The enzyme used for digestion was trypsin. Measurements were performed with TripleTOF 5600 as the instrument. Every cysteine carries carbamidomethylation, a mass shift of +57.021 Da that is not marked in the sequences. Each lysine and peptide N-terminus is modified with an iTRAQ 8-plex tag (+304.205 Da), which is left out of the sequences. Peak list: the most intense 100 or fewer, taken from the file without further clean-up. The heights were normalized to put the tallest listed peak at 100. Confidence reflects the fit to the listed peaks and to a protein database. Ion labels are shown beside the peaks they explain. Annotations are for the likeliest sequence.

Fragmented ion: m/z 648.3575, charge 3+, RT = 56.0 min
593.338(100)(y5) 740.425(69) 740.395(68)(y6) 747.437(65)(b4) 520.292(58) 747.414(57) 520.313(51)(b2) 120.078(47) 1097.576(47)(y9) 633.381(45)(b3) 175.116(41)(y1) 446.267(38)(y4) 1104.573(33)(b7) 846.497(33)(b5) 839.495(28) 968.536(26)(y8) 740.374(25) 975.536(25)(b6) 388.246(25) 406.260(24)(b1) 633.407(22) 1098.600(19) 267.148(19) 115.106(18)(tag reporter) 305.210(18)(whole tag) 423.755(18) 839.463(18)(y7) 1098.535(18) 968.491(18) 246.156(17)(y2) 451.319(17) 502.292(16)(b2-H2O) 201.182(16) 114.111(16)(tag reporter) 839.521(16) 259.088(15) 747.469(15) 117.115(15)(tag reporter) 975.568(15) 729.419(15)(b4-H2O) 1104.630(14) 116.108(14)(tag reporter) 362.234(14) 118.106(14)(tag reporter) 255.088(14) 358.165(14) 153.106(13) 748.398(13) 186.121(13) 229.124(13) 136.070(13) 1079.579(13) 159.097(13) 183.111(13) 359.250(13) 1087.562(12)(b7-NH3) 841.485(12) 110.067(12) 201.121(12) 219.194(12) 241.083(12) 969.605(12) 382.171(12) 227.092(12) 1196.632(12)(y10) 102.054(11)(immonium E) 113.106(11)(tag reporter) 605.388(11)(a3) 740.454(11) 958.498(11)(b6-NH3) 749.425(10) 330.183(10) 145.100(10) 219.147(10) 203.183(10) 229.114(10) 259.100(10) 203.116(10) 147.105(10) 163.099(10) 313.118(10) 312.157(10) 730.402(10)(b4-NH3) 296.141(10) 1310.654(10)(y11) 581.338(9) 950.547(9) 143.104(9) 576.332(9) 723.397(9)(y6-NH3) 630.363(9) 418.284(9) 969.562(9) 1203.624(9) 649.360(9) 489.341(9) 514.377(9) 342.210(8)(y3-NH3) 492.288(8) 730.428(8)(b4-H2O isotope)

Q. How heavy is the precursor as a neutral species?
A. Taking the proton mass 1.00728 off the m/z and then multiplying by 3 gives 1942.051 Da.

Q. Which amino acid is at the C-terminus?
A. R (arginine).

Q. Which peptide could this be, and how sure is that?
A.
1) TNLNVEEVFFSIAR (confident)

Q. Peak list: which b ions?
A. b1, b2, b3, b4, b5, b6 and b7.

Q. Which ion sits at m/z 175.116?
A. Ion: y1. m/z: 175.116. Corresponds to the last residue (R), charge 1+.